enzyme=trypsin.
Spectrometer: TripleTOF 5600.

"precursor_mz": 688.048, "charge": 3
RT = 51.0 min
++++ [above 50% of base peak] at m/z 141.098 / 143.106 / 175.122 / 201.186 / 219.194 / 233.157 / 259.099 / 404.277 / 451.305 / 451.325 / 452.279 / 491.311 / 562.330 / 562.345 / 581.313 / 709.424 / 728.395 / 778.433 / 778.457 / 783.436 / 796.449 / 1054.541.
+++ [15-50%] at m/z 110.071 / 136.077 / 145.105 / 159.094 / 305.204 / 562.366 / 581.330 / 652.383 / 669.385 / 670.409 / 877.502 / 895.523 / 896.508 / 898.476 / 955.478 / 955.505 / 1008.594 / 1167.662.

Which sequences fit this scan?
[iTRAQ8plex]-VSAFSVLVGDNPVANLR (very high)

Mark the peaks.
y1 175.122, b1 404.277, b2 491.311, b3 562.345, y6-NH3 652.383, b4 709.424, b5-H2O 778.433, y7 783.436, b5 796.449, b6-H2O 877.502, b6 895.523, y8 898.476, y9 955.505, b7 1008.594, y11 1167.662